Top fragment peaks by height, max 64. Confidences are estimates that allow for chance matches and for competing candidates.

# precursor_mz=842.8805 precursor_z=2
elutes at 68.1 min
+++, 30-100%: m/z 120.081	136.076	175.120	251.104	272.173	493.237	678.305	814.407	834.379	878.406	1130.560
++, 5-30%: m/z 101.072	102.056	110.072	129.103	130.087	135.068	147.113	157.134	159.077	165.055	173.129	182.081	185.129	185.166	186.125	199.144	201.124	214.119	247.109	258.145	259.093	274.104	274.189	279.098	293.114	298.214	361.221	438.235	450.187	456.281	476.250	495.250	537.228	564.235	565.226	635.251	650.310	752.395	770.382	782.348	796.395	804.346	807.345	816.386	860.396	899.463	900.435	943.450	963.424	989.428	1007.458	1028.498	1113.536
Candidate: unknown
Precursor neutral mass: 1683.746 Da

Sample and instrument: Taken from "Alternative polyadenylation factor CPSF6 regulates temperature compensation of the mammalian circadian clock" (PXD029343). Sampled organism(s): Homo sapiens. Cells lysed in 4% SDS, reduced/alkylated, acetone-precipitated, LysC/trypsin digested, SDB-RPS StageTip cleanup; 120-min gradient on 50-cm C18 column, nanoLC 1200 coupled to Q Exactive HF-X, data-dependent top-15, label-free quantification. Sample details: strain: U-2 OS; material: cells. Digested with trypsin. The method of fragmentation was HCD.